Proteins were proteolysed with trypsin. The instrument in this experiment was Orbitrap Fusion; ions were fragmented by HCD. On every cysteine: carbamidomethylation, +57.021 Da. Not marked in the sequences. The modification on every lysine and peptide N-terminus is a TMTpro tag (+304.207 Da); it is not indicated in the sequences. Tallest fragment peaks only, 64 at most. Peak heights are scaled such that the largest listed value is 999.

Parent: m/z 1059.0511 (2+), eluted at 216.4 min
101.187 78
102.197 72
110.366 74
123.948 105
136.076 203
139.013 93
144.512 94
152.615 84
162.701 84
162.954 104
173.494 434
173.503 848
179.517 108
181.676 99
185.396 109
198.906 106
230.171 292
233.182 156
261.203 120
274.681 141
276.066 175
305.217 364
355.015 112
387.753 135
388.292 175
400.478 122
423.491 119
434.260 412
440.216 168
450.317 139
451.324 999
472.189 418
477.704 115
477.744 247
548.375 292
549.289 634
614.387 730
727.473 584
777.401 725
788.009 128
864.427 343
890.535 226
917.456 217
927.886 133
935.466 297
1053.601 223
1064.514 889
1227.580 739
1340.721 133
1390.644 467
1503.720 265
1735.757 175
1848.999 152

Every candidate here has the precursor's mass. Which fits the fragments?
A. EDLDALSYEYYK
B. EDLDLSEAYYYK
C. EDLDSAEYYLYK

C

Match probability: 99%
Fragment ions:
ion	m/z
Imm-Y	136.076
cleaved tag	305.217
b1	434.260
y1	451.324
b2	549.289
y2	614.387
y3	727.473
b4	777.401
b5	864.427
y4	890.535
b6-H2O	917.456
b6	935.466
y5	1053.601
b7	1064.514
b8	1227.580
y8	1340.721
b9	1390.644
b10	1503.720